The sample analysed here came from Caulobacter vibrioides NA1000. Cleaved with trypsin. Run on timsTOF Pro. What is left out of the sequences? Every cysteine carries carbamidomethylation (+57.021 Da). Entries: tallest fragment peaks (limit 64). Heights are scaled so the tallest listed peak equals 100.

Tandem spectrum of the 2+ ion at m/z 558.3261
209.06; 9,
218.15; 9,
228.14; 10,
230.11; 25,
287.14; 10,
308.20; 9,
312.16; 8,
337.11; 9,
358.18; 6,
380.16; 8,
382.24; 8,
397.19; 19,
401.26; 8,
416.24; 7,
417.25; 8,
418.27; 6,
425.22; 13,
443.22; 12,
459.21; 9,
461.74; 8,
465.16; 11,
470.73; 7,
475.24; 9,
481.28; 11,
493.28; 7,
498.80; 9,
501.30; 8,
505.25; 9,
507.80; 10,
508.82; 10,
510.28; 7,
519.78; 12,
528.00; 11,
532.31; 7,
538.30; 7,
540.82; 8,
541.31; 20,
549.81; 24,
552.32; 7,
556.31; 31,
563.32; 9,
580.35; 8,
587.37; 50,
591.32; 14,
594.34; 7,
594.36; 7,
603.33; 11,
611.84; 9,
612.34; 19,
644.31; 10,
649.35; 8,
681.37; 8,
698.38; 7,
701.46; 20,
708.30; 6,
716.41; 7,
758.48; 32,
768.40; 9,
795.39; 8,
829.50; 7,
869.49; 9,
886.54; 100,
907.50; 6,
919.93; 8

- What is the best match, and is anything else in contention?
  TQGAGLGLSIAK
Match confidence: near certain, 99%

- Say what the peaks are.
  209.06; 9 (unassigned),
218.15; 9 (y2),
228.14; 10 (unassigned),
230.11; 25 (b2),
287.14; 10 (b3),
308.20; 9 (unassigned),
312.16; 8 (unassigned),
337.11; 9 (unassigned),
358.18; 6 (b4),
380.16; 8 (unassigned),
382.24; 8 (unassigned),
397.19; 19 (b5-H2O),
401.26; 8 (unassigned),
416.24; 7 (unassigned),
417.25; 8 (unassigned),
418.27; 6 (y4),
425.22; 13 (unassigned),
443.22; 12 (unassigned),
459.21; 9 (unassigned),
461.74; 8 (unassigned),
465.16; 11 (unassigned),
470.73; 7 (unassigned),
475.24; 9 (unassigned),
481.28; 11 (unassigned),
493.28; 7 (unassigned),
498.80; 9 (y11-H2O++),
501.30; 8 (unassigned),
505.25; 9 (unassigned),
507.80; 10 (y11++),
508.82; 10 (unassigned),
510.28; 7 (unassigned),
519.78; 12 (unassigned),
528.00; 11 (unassigned),
532.31; 7 (unassigned),
538.30; 7 (unassigned),
540.82; 8 (unassigned),
541.31; 20 (unassigned),
549.81; 24 (precursor-NH3++),
552.32; 7 (unassigned),
556.31; 31 (unassigned),
563.32; 9 (unassigned),
580.35; 8 (unassigned),
587.37; 50 (unassigned),
591.32; 14 (unassigned),
594.34; 7 (unassigned),
594.36; 7 (unassigned),
603.33; 11 (unassigned),
611.84; 9 (unassigned),
612.34; 19 (unassigned),
644.31; 10 (unassigned),
649.35; 8 (unassigned),
681.37; 8 (b8-NH3),
698.38; 7 (b8),
701.46; 20 (y7),
708.30; 6 (unassigned),
716.41; 7 (unassigned),
758.48; 32 (y8),
768.40; 9 (b9-NH3),
795.39; 8 (unassigned),
829.50; 7 (y9),
869.49; 9 (unassigned),
886.54; 100 (y10),
907.50; 6 (unassigned),
919.93; 8 (unassigned)